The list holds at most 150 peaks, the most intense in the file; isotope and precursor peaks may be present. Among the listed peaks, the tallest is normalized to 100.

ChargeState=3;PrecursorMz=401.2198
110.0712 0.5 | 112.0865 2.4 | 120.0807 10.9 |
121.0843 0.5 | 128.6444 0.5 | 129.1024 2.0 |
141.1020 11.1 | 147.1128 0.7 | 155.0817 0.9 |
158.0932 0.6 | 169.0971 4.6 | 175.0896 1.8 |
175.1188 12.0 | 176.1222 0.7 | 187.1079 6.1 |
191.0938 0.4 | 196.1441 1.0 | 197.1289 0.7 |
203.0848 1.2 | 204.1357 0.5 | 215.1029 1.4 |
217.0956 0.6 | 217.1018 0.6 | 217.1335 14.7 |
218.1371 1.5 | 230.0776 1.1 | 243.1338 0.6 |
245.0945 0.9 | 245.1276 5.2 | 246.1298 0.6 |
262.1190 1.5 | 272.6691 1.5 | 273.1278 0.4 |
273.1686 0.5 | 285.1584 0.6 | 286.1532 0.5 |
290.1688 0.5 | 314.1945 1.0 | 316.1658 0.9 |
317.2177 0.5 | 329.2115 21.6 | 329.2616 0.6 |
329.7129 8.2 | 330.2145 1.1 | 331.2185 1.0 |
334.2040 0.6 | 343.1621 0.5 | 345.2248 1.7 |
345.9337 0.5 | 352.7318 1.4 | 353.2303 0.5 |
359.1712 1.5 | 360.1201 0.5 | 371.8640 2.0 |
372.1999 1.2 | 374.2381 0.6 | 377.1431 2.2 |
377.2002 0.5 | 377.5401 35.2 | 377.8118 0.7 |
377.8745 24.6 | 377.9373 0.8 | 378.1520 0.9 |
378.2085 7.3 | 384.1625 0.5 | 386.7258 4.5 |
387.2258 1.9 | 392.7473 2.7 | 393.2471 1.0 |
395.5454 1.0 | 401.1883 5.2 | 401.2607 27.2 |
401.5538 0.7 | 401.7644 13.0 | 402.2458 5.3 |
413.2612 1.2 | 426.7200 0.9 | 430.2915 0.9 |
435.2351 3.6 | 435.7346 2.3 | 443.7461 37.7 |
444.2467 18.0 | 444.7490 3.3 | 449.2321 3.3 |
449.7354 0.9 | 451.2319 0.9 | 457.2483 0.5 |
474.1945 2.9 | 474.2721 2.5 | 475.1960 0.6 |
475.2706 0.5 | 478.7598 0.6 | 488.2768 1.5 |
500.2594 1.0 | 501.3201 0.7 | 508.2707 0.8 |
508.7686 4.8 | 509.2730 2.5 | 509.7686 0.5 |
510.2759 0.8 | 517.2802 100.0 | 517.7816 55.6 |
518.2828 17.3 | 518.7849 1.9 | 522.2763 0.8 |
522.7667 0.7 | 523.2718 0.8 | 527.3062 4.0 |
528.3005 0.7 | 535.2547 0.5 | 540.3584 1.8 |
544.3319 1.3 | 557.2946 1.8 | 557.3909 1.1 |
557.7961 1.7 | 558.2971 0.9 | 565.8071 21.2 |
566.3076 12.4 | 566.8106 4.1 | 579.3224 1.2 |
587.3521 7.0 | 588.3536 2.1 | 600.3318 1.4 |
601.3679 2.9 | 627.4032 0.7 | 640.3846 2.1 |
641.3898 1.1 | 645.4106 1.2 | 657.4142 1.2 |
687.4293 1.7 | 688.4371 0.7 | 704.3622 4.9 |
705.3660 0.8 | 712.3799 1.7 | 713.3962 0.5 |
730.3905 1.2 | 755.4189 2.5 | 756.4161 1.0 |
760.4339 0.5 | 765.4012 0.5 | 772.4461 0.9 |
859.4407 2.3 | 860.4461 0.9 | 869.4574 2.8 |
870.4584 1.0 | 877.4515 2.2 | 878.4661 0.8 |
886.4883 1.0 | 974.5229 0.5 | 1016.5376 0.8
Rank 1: APFNDLNVRR
Confidence: confident, 99%
Formula: C52H84N18O15 | Precursor error: +1.0 ppm | Share of listed intensity explained: 77% | Backbone bonds with an ion: 8 of 9 | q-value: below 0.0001 | Species: Akkermansia muciniphila | Precursor neutral mass: 1200.638 Da | Residues the ladder does not order: V8-R9
What each peak is: immonium R-NH3 (112.0865), immonium F (120.0807), immonium F iso1 (121.0843), a2 (141.1020), y1-NH3 (158.0932), b2 (169.0971), y1 (175.1188), y1 iso1 (176.1222), int. PF-CO (217.1335), int. PF-CO iso1 (218.1371), int. ND (230.0776), int. PF (245.1276), int. PF iso1 (246.1298), int. FN (262.1190), y4++ (272.6691), y4++ iso1 (273.1686), y2-NH3 (314.1945), b3 (316.1658), y5++ (329.2115), y5++ iso1 (329.7129), y5++ iso2 (330.2145), int. NDL (343.1621), int. PFN (359.1712), int. FND (377.1431), y9+++ (377.5401), y9+++ iso1 (377.8745), y9+++ iso2 (378.2085), y6++ (386.7258), y6++ iso1 (387.2258), parent-NH3+++ (395.5454), y3-NH3 (413.2612), y3 (430.2915), y7-NH3++ (435.2351), y7-NH3++ iso1 (435.7346), y7++ (443.7461), y7++ iso1 (444.2467), y7++ iso2 (444.7490), int. PFND (474.1945), int. PFND iso1 (475.1960), y8-H2O++ (508.2707), y8-NH3++ (508.7686), y8-NH3++ iso1 (509.2730), y8++ (517.2802), y8++ iso1 (517.7816), y8++ iso2 (518.2828), y8++ iso3 (518.7849), y4-NH3 (527.3062), y4 (544.3319), y9-NH3++ (557.2946), y9-NH3++ iso1 (557.7961), y9-NH3++ iso2 (558.2971), y9++ (565.8071), y9++ iso1 (566.3076), y9++ iso2 (566.8106), y5-NH3 (640.3846), y5-NH3 iso1 (641.3898), y5 (657.4142), y6-NH3 (755.4189), y6-NH3 iso1 (756.4161), y6 (772.4461), y7-NH3 (869.4574), y7-NH3 iso1 (870.4584), y7 (886.4883)

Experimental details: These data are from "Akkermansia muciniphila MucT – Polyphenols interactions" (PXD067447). The specimen is from Akkermansia muciniphila ATCC BAA-835. Sample conditions: strain: MucT (ATCC BAA-835); material: cells; medium: basal medium; treatment: vehicle control; time: 21 h. Digest: trypsin. Fragmentation: HCD; instrument: Orbitrap Exploris 480.